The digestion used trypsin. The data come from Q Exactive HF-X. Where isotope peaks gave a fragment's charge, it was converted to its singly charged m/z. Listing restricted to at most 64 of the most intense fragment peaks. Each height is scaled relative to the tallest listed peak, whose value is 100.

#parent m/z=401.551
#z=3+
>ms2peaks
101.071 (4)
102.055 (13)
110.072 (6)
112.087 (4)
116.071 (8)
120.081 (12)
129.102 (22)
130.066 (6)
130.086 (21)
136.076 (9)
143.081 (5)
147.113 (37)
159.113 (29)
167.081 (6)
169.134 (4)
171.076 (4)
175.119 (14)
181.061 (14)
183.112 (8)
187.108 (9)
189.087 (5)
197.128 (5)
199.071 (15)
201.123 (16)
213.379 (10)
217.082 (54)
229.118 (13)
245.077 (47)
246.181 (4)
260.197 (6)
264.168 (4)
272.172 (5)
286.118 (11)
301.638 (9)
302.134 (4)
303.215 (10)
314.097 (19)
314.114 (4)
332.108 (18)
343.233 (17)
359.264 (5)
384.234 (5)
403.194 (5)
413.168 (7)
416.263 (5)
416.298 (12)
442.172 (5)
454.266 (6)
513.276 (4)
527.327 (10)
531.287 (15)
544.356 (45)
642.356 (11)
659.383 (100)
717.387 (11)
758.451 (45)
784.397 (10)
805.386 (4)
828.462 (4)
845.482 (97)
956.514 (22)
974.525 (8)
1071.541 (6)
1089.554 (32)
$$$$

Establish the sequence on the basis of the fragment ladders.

At charge 3+, a precursor m/z of 401.551 gives a neutral mass of 1201.631 Da.

Series: y; read from: C-terminus; start: water plus a proton (19.018):
y1 147.113: +128.095 = K
y2 303.215: +156.102 = R
y3 416.298: +113.083 = L/I
y4 544.356: +128.058 = Q
y5 659.383: +115.027 = D
y6 758.451: +99.068 = V
y7 845.482: +87.031 = S
y8 974.525: +129.043 = E
y9 1089.554: +115.029 = D
Spacing between the final y ion and MH+: 113.08 = L/I

Peptide matched to the spectrum: IDESVDQLRK, computed mass 1201.630 Da. The steps do not tell L from I, so the letters chosen there are not shown by the ladders.

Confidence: very strong, 99%
Ions assigned: 147.113: y1 | 303.215: y2 | 416.298: y3 | 544.356: y4 | 659.383: y5 | 758.451: y6 | 845.482: y7 | 974.525: y8 | 1089.554: y9 | 229.118: b2 | 129.102: y1-H2O | 130.086: y1-NH3 | 527.327: y4-NH3 | 264.168: y4-NH3^2+ | 642.356: y5-NH3 | 828.462: y7-NH3 | 956.514: y8-H2O | 1071.541: y9-H2O | 201.123: a2 | 159.113: SV-CO internal | 187.108: SV internal | 189.087: ES-CO internal | 199.071: ES-H2O internal | 217.082: ES internal | 245.077: DE internal | 302.134: SVD internal | 314.097: DES-H2O internal | 332.108: DES internal | 513.276: DQLR internal | 101.071: imm. Q | 102.055: imm. E | 112.087: imm. R-NH3